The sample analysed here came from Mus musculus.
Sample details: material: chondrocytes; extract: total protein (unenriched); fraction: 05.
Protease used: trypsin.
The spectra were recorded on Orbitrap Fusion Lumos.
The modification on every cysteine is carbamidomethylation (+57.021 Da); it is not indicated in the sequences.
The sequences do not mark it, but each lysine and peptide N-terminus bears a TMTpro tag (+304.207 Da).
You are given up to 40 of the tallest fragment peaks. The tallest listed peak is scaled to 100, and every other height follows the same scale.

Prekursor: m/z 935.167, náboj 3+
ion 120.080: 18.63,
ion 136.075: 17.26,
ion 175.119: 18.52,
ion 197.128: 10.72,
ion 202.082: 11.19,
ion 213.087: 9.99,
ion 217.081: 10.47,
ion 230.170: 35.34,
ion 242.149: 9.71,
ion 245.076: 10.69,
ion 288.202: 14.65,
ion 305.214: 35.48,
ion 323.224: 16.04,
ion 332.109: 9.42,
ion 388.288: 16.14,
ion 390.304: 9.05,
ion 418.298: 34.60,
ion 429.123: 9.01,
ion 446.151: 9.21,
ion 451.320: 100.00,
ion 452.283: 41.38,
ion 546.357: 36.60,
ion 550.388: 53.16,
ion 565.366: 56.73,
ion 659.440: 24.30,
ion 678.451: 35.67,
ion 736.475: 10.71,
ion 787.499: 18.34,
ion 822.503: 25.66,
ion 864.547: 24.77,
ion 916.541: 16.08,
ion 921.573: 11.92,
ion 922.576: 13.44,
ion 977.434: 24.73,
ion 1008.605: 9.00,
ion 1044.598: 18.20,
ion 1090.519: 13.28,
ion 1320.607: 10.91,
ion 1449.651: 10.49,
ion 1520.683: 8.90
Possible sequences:
  FIIGSVSEDNSEDEISNLVK (90%)
Modifications: only the fixed ones | Formula: C110[13C]14H201N25[15N]4O43 | Calculated mass: 2802.4784 Da | Bond coverage: 9 of 19 | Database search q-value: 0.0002 | Source protein: Acetyl-CoA carboxylase 1 (Acaca, Q5SWU9) | Protein positions: 19-38 | Species: Mus musculus | Observed mass: 2802.479 Da
Labelled peaks:
451.320: y(1)+
565.366: b(2)+
550.388: y(2)+
452.283: b(1)+
678.451: b(3)+
305.214: whole tag
822.503: b(5)+
864.547: y(5)+
120.080: Imm-F
922.576: b(6)+ isotope
921.573: b(6)+
202.082: internal NS
245.076: internal ED
217.081: internal SE
332.109: internal SED
446.151: internal SEDN
1008.605: b(7)+